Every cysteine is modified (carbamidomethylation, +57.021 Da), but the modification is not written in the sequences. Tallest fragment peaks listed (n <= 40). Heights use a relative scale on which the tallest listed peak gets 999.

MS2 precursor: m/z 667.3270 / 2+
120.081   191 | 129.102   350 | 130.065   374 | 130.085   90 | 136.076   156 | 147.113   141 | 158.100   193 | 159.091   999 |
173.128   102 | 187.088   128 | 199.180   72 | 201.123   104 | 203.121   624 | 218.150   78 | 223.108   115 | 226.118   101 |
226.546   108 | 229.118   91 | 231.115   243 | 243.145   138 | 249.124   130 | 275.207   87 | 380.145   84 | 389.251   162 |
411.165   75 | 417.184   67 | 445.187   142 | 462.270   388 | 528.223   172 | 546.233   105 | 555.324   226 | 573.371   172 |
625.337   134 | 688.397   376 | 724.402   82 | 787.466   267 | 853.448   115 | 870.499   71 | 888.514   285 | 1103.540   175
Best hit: MVSYEVYPFAK [99%]
Formula: C64H92N12O17S | Theoretical neutral mass: 1332.6424 Da | Mass error: -2.2 ppm | Intensity explained: 38% | Cleavages seen: 7 of 10 | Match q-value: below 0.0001 | Protein match: Glycogen synthase (glgA, H9UAQ9) | Taxon: Fervidobacterium pennivorans | Precursor neutral mass: 1332.639 Da | Specificity: one end was not made by the enzyme | Residues whose order the peaks leave open: M1-V2, S3-Y4, P8-F9
Ions assigned: 147.113 = y_1+; 218.150 = y_2+; 462.270 = y_4+; 625.337 = y_5+; 724.402 = y_6+; 853.448 = y_7+; 1103.540 = y_9+; 231.115 = b_2+; 129.102 = y_1-H2O+; 130.085 = y_1-NH3+; 201.123 = y_2-NH3+; 203.121 = a_2+; 380.145 = internal SYE; 120.081 = F immonium; 136.076 = Y immonium

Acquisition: Species: Fervidobacterium pennivorans DSM 9078. The sample: strain: DSM 9078; genome: CP003260. Protease used: trypsin. MS used: Orbitrap Exploris 480.